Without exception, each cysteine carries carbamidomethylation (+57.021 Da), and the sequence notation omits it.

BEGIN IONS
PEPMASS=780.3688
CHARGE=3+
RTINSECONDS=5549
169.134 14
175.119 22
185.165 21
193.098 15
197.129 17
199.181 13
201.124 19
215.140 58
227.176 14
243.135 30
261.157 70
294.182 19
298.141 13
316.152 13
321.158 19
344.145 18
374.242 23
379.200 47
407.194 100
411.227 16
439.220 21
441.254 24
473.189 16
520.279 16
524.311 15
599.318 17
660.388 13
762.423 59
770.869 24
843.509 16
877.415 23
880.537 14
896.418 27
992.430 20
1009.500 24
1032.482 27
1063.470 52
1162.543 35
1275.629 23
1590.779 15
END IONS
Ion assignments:
- 599.318: y5+
- 877.415: y7+
- 992.430: y8+
- 1063.470: y9+
- 1162.543: y10+
- 1275.629: y11+
- 1590.779: y14+
- 243.135: b2+
- 473.189: b4+
- 1032.482: b18++
- 215.140: a2+
- 298.141: int. N(deam)SI-H2O
- 316.152: int. N(deam)SI
- 344.145: int. DDL
Putative IDs: {"LEDDLYN(deam)SILVADYDHSVEK": "highly likely"}
PTMs: deamidation on N7; Formula: C103H155N23O39; Calculated monoisotopic mass: 2338.0853 Da; Precursor mass error: -0.3 ppm; Explained intensity: 35%; Bond coverage: 10 of 19; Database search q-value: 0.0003; Protein: 30K protein 3 (H9B436); Protein positions: 27-46; Observed mass: 2338.085 Da; Stretches of unproven order: L1-E2, L5-Y6, N7-I9, Y14-D15, H16-V18, E19-K20

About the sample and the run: In terms of species, the sample is from Bombyx mori. Recorded for this sample: material: whole animal; time: pupa, day 3 post-pupation; stage: pupa. Enzymatic digestion was performed using trypsin. MS instrument: Orbitrap Exploris 480 | fragmentation: HCD.